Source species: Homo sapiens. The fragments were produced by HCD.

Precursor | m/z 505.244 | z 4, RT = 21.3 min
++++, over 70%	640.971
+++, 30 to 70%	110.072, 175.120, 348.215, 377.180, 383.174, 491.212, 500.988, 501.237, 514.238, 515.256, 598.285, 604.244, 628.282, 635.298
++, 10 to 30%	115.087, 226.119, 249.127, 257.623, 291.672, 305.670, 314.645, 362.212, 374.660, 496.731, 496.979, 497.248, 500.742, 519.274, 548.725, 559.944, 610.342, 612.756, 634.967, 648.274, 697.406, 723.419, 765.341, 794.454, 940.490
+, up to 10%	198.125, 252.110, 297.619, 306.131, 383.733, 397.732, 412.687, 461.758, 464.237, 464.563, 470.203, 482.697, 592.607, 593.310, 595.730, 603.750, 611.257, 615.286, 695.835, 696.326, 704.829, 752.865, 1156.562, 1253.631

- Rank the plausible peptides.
  PQDRLLAQDSEHNHSDR
ID confidence: 99%
Lower-ranked matches: n/a

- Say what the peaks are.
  [(175.120, "y1"), (377.180, "y3"), (514.238, "y4"), (257.623, "y4^2+"), (628.282, "y5"), (314.645, "y5^2+"), (765.341, "y6"), (383.174, "y6^2+"), (491.212, "y8^2+"), (548.725, "y9^2+"), (612.756, "y10^2+"), (648.274, "y11^2+"), (559.944, "y14^3+"), (598.285, "y15^3+"), (640.971, "y16^3+"), (226.119, "b2"), (497.248, "b4"), (249.127, "b4^2+"), (305.670, "b5^2+"), (723.419, "b6"), (362.212, "b6^2+"), (794.454, "b7"), (397.732, "b7^2+"), (461.758, "b8^2+"), (519.274, "b9^2+"), (695.835, "b12^2+"), (752.865, "b13^2+"), (615.286, "b16^3+"), (611.257, "y5-17"), (306.131, "y5-17^2+"), (374.660, "y6-17^2+"), (482.697, "y8-17^2+"), (603.750, "y10-18^2+"), (604.244, "y10-17^2+"), (593.310, "b5-17"), (198.125, "a2"), (500.742, "p-18^4+"), (500.988, "p-17^4+"), (252.110, "int HN"), (110.072, "immonium H"), (501.237, "p-17^4+ isotope")]

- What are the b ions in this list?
  b2, b4, b5, b6, b7, b8, b9, b12, b13 and b16.

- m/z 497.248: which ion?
  mz=497.248; ion=b4; description=the first 4 residues (PQDR), charge 1+